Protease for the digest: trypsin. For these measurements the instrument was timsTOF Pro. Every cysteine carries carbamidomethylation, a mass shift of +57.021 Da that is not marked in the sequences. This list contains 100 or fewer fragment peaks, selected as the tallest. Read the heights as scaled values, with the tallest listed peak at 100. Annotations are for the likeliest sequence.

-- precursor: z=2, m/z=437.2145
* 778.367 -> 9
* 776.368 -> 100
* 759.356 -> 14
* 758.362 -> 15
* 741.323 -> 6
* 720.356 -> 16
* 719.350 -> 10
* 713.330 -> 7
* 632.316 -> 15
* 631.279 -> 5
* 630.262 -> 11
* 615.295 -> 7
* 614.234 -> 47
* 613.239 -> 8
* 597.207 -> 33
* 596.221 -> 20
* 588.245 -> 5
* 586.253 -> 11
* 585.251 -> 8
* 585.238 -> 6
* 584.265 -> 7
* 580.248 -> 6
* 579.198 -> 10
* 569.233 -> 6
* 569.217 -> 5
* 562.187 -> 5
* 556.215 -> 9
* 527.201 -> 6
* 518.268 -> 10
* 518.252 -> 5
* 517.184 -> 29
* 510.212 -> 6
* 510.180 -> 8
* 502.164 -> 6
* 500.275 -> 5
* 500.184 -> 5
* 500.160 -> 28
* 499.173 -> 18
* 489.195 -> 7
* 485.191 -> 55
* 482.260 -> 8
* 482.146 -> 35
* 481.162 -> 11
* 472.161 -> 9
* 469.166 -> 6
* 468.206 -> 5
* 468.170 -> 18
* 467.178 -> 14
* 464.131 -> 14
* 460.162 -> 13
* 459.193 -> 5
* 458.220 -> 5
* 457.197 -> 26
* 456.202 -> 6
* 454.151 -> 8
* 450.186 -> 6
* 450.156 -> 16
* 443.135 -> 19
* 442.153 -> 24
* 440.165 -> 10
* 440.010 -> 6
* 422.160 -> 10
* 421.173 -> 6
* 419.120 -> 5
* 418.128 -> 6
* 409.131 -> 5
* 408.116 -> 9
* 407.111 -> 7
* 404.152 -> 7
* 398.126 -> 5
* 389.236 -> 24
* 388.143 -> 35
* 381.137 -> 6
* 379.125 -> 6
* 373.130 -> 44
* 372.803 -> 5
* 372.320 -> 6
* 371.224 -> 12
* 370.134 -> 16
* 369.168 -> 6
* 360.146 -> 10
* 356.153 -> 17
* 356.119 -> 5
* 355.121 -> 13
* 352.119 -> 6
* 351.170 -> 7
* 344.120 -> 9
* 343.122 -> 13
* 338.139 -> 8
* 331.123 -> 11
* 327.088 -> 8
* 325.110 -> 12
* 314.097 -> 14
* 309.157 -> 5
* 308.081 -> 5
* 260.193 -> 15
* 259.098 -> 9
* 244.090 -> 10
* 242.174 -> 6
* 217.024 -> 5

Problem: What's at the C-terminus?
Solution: The residue is lysine (K).

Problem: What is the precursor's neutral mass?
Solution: 872.414 Da = 2 × (m/z − 1.00728).

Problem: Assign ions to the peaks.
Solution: 260.193 -> y2+; 389.236 -> y3+; 518.268 -> y4+; 632.316 -> y5+; 719.350 -> y6+; 776.368 -> y7+; 356.153 -> b4+; 485.191 -> b5+; 614.234 -> b6+; 371.224 -> y3-H2O+; 615.295 -> y5-NH3+; 351.170 -> y6-H2O++; 758.362 -> y7-H2O+; 338.139 -> b4-H2O+; 467.178 -> b5-H2O+; 468.170 -> b5-NH3+; 596.221 -> b6-H2O+; 597.207 -> b6-NH3+; 457.197 -> a5+; 259.098 -> internal GSN; 331.123 -> internal SNE; 355.121 -> internal NEE-H2O; 373.130 -> internal NEE; 388.143 -> internal GSNE; 460.162 -> internal SNEE

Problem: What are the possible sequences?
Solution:
1) PGSNEEIK, very high

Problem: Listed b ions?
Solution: b4, b5 and b6.

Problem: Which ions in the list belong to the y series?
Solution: y2, y3, y4, y5, y6 and y7.

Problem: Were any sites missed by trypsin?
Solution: No site was missed.